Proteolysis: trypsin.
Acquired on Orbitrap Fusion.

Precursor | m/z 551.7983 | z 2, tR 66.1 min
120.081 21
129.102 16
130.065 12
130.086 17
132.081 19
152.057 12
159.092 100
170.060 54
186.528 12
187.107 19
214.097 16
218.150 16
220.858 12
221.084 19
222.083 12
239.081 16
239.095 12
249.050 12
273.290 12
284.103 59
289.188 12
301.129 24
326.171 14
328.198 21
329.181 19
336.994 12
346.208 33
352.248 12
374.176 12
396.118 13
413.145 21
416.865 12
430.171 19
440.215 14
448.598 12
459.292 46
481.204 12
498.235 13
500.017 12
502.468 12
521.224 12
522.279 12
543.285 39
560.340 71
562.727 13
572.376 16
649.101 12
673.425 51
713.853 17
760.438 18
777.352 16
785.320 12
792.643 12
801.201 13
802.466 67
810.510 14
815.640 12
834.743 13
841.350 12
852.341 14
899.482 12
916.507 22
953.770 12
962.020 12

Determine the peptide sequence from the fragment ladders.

For precursor m/z 551.7983 and charge 2+: neutral mass 1101.582 Da.

y series, read from the C-terminus, beginning at water plus a proton (19.018):
y2 218.150: +199.132 = a gap that may be A + K (this step gives no order)
y3 346.208: +128.058 = Q
y4 459.292: +113.084 = L/I
y5 560.340: +101.048 = T
y6 673.425: +113.085 = L/I
y7 802.466: +129.041 = E
y8 916.507: +114.041 = N
Gap from the last y ion to MH+: 186.08 = W

b ions read from the N-terminal end; the starting point is a proton (1.007):
b2 301.129: +300.122 = a gap that may be H + Y, or N + W (this step gives no order)
b3 430.171: +129.042 = E

The steps fix WNELTLQ[gap 199.132], where a mass stands for residues that they leave open. I and L are not distinguished.

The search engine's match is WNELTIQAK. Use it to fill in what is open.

The gap of 199.132 is AK, calculated 199.132.
Total: 1101.582 Da calculated, 1101.582 Da from the precursor.

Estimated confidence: near certain, 99%
Assignments: {"y1-H2O+": 129.102, "y1-NH3+": 130.086, "Imm-W": 159.092, "y2+": 218.150, "b2-NH3+": 284.103, "b2+": 301.129, "y3-H2O+": 328.198, "y3-NH3+": 329.181, "y3+": 346.208, "b3-NH3+": 413.145, "b3+": 430.171, "y4+": 459.292, "prec-NH3++": 543.285, "y5+": 560.340, "y6+": 673.425, "y7+": 802.466, "y8-NH3+": 899.482, "y8+": 916.507}